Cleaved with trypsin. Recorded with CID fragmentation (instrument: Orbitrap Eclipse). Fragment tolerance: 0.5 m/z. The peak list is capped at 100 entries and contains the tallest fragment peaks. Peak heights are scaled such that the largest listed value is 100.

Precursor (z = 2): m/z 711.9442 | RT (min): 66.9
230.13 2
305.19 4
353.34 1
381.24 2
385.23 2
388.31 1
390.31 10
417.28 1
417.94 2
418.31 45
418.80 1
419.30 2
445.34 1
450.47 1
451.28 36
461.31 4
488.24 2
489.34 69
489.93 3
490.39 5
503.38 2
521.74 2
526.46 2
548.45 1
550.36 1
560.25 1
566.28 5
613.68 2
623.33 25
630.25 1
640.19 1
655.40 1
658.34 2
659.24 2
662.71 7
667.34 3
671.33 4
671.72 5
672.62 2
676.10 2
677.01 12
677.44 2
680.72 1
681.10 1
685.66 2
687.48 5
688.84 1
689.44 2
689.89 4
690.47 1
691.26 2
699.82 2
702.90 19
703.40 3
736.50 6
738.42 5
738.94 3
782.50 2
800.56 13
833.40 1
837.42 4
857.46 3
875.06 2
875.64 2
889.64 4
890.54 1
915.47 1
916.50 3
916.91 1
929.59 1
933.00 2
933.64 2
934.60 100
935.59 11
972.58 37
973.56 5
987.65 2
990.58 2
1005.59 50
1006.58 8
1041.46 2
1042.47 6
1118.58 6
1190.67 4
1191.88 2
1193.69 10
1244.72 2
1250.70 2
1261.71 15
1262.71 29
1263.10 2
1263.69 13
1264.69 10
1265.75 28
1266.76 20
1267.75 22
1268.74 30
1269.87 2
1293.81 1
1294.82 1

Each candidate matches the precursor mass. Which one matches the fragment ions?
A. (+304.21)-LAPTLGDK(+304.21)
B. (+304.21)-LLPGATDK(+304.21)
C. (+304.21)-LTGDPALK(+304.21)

Answer: A
Series b and y, matched ions: 15 for A, 10 for B and 6 for C.

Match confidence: firm
Fragment assignments: a1 at 390.31, b1 at 418.31, y1 at 451.28, a2 at 461.31, b2 at 489.34, y2 at 566.28, y3 at 623.33, b4 at 687.48, precursor-H2O(2+) at 702.90, y4 at 736.50, b5 at 800.56, y5 at 837.42, b6 at 857.46, y6-H2O at 916.50, y6 at 934.60, y6 isotope at 935.59, b7 at 972.58, b7 isotope at 973.56, y7 at 1005.59, y7 isotope at 1006.58